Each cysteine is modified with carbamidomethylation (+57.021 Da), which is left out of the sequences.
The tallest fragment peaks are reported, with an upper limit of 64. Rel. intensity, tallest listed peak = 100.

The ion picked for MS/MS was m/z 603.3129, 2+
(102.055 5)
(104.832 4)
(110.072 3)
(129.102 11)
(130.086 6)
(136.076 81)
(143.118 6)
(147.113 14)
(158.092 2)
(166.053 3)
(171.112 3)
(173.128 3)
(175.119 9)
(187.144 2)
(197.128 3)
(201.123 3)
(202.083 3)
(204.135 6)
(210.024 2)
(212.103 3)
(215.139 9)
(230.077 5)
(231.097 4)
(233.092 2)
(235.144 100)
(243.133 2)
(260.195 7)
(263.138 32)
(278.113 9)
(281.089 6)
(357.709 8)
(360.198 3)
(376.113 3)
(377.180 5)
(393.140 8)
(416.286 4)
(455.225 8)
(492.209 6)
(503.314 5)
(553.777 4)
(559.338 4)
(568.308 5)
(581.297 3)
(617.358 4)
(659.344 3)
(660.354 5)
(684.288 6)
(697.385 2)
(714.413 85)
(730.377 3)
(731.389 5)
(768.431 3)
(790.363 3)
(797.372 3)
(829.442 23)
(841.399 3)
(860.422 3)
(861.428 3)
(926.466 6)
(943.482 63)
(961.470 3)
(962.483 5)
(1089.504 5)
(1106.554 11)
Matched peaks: 147.113 y1; 260.195 y2; 416.286 y4; 503.314 y5; 617.358 y6; 714.413 y7; 357.709 y7^2; 829.442 y8; 943.482 y9; 1106.554 y10; 553.777 y10^2; 263.138 b2; 377.180 b3; 492.209 b4; 129.102 y1-H2O; 130.086 y1-NH3; 697.385 y7-NH3; 926.466 y9-NH3; 1089.504 y10-NH3; 235.144 a2; 202.083 internal NS; 212.103 internal PN; 230.077 internal ND; 278.113 internal YN; 393.140 internal YND; 455.225 internal PNSGV; 568.308 internal PNSGVI; 136.076 Imm-Y
Peptide candidates:
* VYNDPNSGVIK, 99%
PTMs: none
Chemical formula: C53H84N14O18
Monoisotopic mass: 1204.6088 Da
Precursor mass error: +2.0 ppm
Matched intensity: 79%
Bonds covered: 9 of 10
Neutral mass: 1204.611 Da

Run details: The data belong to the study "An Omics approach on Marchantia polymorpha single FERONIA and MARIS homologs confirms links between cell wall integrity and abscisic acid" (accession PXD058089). Organism of origin: Marchantia polymorpha. Sample details: run type: fraction series; material: thallus with rhizoids; pooled conditions: Tak-1, Tak-2, Mpfer-1, Mpmri-1; extract: strong cation exchange fractionation; fraction: SCX fraction 5. Proteins were proteolysed with trypsin. MS2 spectra: HCD, acquired on Q Exactive Plus.